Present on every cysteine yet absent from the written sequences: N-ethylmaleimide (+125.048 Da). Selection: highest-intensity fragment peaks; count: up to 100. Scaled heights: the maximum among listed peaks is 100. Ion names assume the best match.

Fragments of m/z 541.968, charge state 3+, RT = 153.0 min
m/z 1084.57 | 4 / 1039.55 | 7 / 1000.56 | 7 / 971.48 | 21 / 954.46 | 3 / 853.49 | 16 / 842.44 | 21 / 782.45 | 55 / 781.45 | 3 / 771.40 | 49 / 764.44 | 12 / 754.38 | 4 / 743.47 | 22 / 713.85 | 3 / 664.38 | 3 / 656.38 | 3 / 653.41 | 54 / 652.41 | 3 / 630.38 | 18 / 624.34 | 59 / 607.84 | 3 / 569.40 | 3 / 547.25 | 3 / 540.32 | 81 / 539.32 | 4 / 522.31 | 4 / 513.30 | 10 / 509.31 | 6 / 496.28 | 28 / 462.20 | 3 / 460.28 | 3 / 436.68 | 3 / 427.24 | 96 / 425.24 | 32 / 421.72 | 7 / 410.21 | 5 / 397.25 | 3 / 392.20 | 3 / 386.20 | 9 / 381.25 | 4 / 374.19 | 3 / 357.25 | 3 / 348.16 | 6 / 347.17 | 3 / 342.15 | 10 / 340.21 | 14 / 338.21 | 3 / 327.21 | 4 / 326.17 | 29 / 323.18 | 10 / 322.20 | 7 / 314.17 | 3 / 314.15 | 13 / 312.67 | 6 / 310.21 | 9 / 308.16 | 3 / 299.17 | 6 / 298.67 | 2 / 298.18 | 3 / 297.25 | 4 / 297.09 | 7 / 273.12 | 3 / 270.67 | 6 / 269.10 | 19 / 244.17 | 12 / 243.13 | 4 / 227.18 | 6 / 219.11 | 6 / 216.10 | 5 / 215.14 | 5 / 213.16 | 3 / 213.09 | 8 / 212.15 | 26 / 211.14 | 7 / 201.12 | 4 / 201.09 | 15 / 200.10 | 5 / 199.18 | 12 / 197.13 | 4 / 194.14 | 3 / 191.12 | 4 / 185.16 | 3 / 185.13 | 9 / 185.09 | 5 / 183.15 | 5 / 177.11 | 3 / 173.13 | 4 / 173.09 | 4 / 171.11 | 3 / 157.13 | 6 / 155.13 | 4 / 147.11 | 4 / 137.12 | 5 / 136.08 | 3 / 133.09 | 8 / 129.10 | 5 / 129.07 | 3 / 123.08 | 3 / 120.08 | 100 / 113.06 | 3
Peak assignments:
155.13: y1 +K(+8.01)
212.15: y2 +G
340.21: y3 +Q
427.24: y4 +S
540.32: y5 +I
270.67: y5 2+
653.41: y6 +L
327.21: y6 2+
782.45: y7 +E
853.49: y8 +A
1000.56: y9 +F
213.09: b2 +DP
326.17: b3 +I
425.24: b4 +V
496.28: b5 +A
624.34: b6 +Q
771.40: b7 +F
842.44: b8 +A
971.48: b9 +E
1084.57: b10 +L
137.12: y1-H2O
194.14: y2-H2O
322.20: y3-H2O
323.18: y3-NH3
410.21: y4-NH3
522.31: y5-H2O
764.44: y7-H2O
308.16: b3-H2O
754.38: b7-NH3
954.46: b9-NH3
185.09: a2
298.18: a3
397.25: a4
171.11: int VA
173.09: int AE-CO
173.13: int IS-CO
183.15: int PI-CO
185.16: int IV-CO
191.12: int FA-CO
199.18: int LI-CO
200.10: int AQ
201.09: int AE
201.12: int IS
211.14: int PI
213.16: int IV
215.14: int EL-CO
216.10: int SQ
219.11: int FA
227.18: int LI
243.13: int EL
273.12: int SQG
299.17: int VAQ
310.21: int PIV
314.17: int AEL
347.17: int AQF
348.16: int FAE
381.25: int PIVA
386.20: int ISQG
509.31: int PIVAQ
656.38: int PIVAQF
120.08: Imm-F
Proposed sequence: DPIVAQFAELISQGK(+8.01)
Certainty: high
Alternative assignments: none
Molecular formula: C67[13C]6H118N16[15N]2O23 | Explained intensity: 80% | Order not shown by the fragments: D1-P2

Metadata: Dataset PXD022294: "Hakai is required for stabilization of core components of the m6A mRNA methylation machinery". The analysed material came from Drosophila melanogaster. Experimental condition: strain: S2R+; material: cells; silac mix: Hakai knockdown (heavy) vs lacZ control knockdown (light), forward. Enzymatic digestion was performed using trypsin. Spectra from Q Exactive Plus, fragmentation method HCD.